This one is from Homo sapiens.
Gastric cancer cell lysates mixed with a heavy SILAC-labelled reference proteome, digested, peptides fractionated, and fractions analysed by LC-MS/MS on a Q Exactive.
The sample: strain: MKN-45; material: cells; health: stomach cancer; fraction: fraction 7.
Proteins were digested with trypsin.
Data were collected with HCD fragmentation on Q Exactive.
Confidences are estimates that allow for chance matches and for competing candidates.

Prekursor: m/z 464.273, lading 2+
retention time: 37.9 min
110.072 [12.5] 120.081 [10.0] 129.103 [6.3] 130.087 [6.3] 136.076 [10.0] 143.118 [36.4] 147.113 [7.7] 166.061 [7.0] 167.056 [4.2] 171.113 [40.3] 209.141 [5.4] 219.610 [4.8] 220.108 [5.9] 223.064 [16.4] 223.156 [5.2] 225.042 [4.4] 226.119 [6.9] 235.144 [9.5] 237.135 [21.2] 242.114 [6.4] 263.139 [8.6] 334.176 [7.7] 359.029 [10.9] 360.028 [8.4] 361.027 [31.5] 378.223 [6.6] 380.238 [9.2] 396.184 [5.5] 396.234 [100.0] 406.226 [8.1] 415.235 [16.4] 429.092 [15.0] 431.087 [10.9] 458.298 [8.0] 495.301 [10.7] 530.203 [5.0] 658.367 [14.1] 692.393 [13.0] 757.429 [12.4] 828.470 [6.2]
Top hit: VAVYVPGSK(+8.01)
Est. probability: 0.99
Molecular formula: C37[13C]6H70N8[15N]2O12 | Calculated mass: 926.5317 Da | Intensity explained: 55% | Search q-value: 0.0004 | Source protein: Eukaryotic translation initiation factor 2A (EIF2A, Q9BY44) | Protein positions: 184-192 | Organism: Homo sapiens | Residues the ladder does not order: P6-K9
Marked peaks:
396.234	y_4
171.113	b_2
143.118	a_2
415.235	b_4-H2O
658.367	y_6
757.429	y_7
495.301	y_5
136.076	immonium Y
235.144	internal-VY-CO
263.139	internal-VY
406.226	y_8-NH3^2+
334.176	internal-AVY
378.223	y_4-H2O
242.114	internal-PGS
828.470	y_8